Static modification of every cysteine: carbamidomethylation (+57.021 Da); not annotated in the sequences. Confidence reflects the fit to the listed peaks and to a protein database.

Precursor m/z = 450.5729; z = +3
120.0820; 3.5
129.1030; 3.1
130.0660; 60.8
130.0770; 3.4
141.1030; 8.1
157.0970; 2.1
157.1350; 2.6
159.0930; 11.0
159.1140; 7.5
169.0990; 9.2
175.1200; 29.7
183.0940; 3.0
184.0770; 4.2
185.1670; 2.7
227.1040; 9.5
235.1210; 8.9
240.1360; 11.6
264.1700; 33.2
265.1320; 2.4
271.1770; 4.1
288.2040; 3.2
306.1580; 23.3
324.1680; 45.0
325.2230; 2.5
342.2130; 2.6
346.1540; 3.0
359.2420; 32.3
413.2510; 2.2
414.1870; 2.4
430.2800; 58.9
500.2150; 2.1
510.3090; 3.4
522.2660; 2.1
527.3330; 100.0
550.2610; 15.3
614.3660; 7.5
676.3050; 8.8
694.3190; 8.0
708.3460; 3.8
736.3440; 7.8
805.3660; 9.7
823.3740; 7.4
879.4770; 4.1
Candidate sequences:
1. SVHPEWSPAAIR: secure
Modifications: none
Formula: C61H92N18O17
Calculated mass: 1348.6888 Da
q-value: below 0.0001
Fragment annotation: 159.0930 imm. W | 159.1140 a2 | 169.0990 b2-H2O | 175.1200 y1 | 227.1040 internal-PE | 235.1210 internal-HP | 240.1360 internal-PAA | 264.1700 y5++ | 271.1770 y2-NH3 | 288.2040 y2 | 306.1580 b3-H2O | 324.1680 b3 | 342.2130 y3-NH3 | 359.2420 y3 | 413.2510 y4-NH3 | 430.2800 y4 | 500.2150 internal-PEWS | 510.3090 y5-NH3 | 522.2660 a5 | 527.3330 y5 | 550.2610 b5 | 614.3660 y6 | 708.3460 a6 | 736.3440 b6 | 805.3660 b7-H2O | 823.3740 b7

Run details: Sample source (organism): Arabidopsis thaliana. Recorded for this sample: strain: Col-0; genotype: wild type; material: seedlings (cotyledons); treatment: lincomycin; time: 6 days after sowing; extract: soluble protein fraction. Digestion of the proteins employed trypsin. Acquisition was done on Q Exactive.